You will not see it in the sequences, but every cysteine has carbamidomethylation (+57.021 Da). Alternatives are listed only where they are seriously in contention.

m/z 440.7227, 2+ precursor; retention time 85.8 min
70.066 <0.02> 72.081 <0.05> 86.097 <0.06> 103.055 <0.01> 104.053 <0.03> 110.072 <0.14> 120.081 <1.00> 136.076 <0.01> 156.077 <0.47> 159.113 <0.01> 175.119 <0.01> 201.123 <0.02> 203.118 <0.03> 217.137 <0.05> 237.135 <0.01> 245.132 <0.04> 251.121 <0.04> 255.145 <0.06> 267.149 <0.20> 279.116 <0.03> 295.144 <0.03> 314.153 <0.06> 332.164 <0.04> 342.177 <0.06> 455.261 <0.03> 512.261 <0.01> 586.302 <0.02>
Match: FFMISVH
Match confidence: 0.98
Mods: none | Calculated monoisotopic mass: 879.4313 Da | Explained intensity: 96% | Bonds covered: 5 of 6 | Protein match: Cysteine--tRNA ligase (cysS, Q932G0) | Termini: one end was not made by the enzyme | Stretches of unproven order: none
Interpreted peaks:
70.066 <0.02>(unassigned) 72.081 <0.05>(immonium V) 86.097 <0.06>(immonium L/I) 103.055 <0.01>(unassigned) 104.053 <0.03>(immonium M) 110.072 <0.14>(immonium H) 120.081 <1.00>(immonium F) 136.076 <0.01>(unassigned) 156.077 <0.47>(y1) 159.113 <0.01>(unassigned) 175.119 <0.01>(unassigned) 201.123 <0.02>(internal IS) 203.118 <0.03>(unassigned) 217.137 <0.05>(internal MI-CO) 237.135 <0.01>(y2-H2O) 245.132 <0.04>(internal MI) 251.121 <0.04>(internal FM-CO) 255.145 <0.06>(y2) 267.149 <0.20>(a2) 279.116 <0.03>(internal FM) 295.144 <0.03>(b2) 314.153 <0.06>(internal MIS-H2O) 332.164 <0.04>(internal MIS) 342.177 <0.06>(y3) 455.261 <0.03>(y4) 512.261 <0.01>(unassigned) 586.302 <0.02>(y5)

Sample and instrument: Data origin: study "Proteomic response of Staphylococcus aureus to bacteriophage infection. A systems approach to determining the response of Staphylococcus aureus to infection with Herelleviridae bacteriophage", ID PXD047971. Derived from Staphylococcus aureus. Sample details: strain: SA191REV (sequence type 239); material: cells; medium: LB. Proteins were subjected to digestion with trypsin. Acquisition instrument: Q Exactive HF.